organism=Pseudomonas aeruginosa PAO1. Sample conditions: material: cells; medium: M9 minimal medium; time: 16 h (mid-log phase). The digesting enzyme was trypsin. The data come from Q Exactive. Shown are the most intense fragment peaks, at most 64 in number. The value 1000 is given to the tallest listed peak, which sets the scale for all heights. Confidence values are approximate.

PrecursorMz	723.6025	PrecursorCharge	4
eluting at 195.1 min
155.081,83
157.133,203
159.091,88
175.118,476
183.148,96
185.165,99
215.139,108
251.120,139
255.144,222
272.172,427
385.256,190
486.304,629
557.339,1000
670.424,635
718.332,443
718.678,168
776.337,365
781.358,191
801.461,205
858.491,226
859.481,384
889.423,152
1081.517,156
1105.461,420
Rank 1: FMGPEGVGNSEITAIAGDASEGMLATLPR
Conf.: 90%
Modified residues: none; Calculated monoisotopic mass: 2890.3841 Da; Explained intensity: 67%; Bond coverage: 9 of 28; Taxon: Pseudomonas aeruginosa; Order not fixed by the main ion series: F1-E11, I12-E21
Peak assignments: 175.118 (y1), 272.172 (y2), 385.256 (y3), 486.304 (y4), 557.339 (y5), 670.424 (y6), 801.461 (y7), 858.491 (y8), 1105.461 (b11), 255.144 (y2-NH3), 251.120 (a2), 155.081 (internal GP), 215.139 (internal IT)